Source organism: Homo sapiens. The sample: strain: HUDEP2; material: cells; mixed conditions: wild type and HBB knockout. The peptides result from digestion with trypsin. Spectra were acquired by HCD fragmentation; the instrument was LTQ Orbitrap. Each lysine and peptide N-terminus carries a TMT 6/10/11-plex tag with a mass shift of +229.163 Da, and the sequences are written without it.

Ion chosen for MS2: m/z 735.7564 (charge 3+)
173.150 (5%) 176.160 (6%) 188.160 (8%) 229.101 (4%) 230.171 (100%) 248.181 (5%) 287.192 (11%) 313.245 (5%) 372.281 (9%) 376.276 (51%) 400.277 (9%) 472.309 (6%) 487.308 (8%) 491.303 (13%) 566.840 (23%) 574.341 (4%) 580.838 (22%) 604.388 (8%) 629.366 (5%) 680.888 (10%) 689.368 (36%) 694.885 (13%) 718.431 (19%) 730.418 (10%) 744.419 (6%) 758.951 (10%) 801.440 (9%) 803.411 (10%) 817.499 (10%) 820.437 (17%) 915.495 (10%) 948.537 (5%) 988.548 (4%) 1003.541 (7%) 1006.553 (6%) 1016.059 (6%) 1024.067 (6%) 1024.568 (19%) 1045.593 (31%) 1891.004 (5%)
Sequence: GLSSDNKPMVNLDK
Match confidence: very strong, 99%
Alternatives: none close
Mods: only the fixed ones
Molecular formula: C87[13C]12H168N21[15N]3O29S
Mass error: +1.4 ppm
Share of listed intensity explained: 74%
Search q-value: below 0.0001
Taxon: Homo sapiens
Peak labels:
173.150 (5%) [unknown] 176.160 (6%) [unknown] 188.160 (8%) [unknown] 229.101 (4%) [internal PM] 230.171 (100%) [intact tag] 248.181 (5%) [unknown] 287.192 (11%) [b1] 313.245 (5%) [unknown] 372.281 (9%) [a2] 376.276 (51%) [y1] 400.277 (9%) [b2] 472.309 (6%) [internal NK] 487.308 (8%) [b3] 491.303 (13%) [y2] 566.840 (23%) [unknown] 574.341 (4%) [b4] 580.838 (22%) [b7^2+] 604.388 (8%) [y3] 629.366 (5%) [b8^2+] 680.888 (10%) [unknown] 689.368 (36%) [b5] 694.885 (13%) [b9^2+] 718.431 (19%) [y4] 730.418 (10%) [unknown] 744.419 (6%) [b10^2+] 758.951 (10%) [y9^2+] 801.440 (9%) [b11^2+] 803.411 (10%) [b6] 817.499 (10%) [y5] 820.437 (17%) [unknown] 915.495 (10%) [b13^2+] 948.537 (5%) [y6] 988.548 (4%) [unknown] 1003.541 (7%) [unknown] 1006.553 (6%) [unknown] 1016.059 (6%) [unknown] 1024.067 (6%) [unknown] 1024.568 (19%) [unknown] 1045.593 (31%) [y7] 1891.004 (5%) [unknown]